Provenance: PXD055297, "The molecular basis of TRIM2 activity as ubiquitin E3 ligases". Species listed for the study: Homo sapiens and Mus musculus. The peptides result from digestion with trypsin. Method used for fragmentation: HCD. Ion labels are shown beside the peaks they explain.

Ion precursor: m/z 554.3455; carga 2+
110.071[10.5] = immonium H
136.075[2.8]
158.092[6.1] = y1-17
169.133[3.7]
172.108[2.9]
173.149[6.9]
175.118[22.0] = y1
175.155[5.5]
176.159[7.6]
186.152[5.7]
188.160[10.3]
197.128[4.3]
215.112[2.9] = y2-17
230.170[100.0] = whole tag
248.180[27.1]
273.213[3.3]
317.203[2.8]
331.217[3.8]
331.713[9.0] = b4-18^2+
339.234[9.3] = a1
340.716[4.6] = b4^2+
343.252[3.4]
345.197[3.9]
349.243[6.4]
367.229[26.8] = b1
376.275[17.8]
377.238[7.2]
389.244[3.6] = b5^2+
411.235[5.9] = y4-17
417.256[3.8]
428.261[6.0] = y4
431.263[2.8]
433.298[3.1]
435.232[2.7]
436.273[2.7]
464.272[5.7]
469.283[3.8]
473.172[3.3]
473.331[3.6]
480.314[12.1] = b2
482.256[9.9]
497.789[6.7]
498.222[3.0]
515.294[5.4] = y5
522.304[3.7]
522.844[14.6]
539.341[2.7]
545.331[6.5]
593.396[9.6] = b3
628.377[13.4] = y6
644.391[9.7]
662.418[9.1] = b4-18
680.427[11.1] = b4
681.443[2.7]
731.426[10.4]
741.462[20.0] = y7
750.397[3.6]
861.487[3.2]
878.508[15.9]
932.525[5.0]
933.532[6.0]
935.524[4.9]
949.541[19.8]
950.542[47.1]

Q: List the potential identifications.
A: [+229.1629]-HLLSPVGR, probability 99%

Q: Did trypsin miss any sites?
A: No.

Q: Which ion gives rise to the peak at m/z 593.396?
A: The ion at m/z 593.396 is b3, corresponding to the first 3 residues (HLL), charge 1+.

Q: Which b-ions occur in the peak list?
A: b1, b2, b3, b4 and b5.

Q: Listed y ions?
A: y1, y4, y5, y6 and y7.